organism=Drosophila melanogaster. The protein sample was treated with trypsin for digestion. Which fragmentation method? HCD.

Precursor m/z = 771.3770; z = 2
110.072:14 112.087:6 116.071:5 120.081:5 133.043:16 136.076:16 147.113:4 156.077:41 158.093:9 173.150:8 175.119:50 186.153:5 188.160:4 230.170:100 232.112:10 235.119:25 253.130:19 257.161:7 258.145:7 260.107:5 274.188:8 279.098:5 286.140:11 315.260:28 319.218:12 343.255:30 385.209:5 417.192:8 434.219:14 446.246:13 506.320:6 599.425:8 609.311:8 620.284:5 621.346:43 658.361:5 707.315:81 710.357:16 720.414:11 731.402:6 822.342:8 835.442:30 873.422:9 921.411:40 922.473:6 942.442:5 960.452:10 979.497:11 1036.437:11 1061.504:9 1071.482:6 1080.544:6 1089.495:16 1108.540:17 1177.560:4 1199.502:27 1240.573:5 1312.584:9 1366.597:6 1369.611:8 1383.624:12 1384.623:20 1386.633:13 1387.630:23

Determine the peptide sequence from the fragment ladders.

The precursor appears at m/z 771.3770 with charge 2+; its neutral mass is 1540.739 Da.

y ladder, read from the C-terminal end, beginning with water plus a proton (19.018):
y1 175.119: +156.101 = R
y2 274.188: +99.069 = V
y3 434.219: +160.031 = C(+57.02)
y ion 620.284: +186.065 = a mass that would fit W, or A + D, or E + G
y ion 707.315: +87.031 = S
y ion 822.342: +115.027 = D
y ion 921.411: +99.069 = V
y ion 1036.437: +115.026 = D
y ion 1199.502: +163.065 = Y
Delta (MH+ - last y): 342.24 = L/I with the terminal +229.16

b ions in order from the N-terminus, measured from a proton (1.007):
b1 343.255: +342.248 = L/I with the terminal +229.16
b2 506.320: +163.065 = Y
b3 621.346: +115.026 = D
b4 720.414: +99.068 = V
b5 835.442: +115.028 = D
b6 922.473: +87.031 = S
b7 979.497: +57.024 = G
b8 1108.540: +129.043 = E
From the last b ion up to MH+ less water: 415.20 = residues left unassigned

The matching sequence is (+229.16)-IYDVDSGEC(+57.02)VR, which has a calculated mass of 1540.739 Da. The ladders do not distinguish L from I.

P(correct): 0.99
Explained peaks: 112.087 (imm R-NH3), 133.043 (imm C(cam)), 136.076 (imm Y), 158.093 (y1-NH3), 175.119 (y1), 230.170 (whole tag), 232.112 (int(C(+57.02)V-CO)), 257.161 (y2-NH3), 260.107 (int(C(+57.02)V)), 274.188 (y2), 279.098 (int(YD)), 315.260 (a1), 343.255 (b1), 417.192 (y3-NH3), 434.219 (y3), 506.320 (b2), 620.284 (y5), 621.346 (b3), 707.315 (y6), 720.414 (b4), 822.342 (y7), 835.442 (b5), 921.411 (y8), 922.473 (b6), 979.497 (b7), 1036.437 (y9), 1080.544 (a8), 1108.540 (b8), 1199.502 (y10)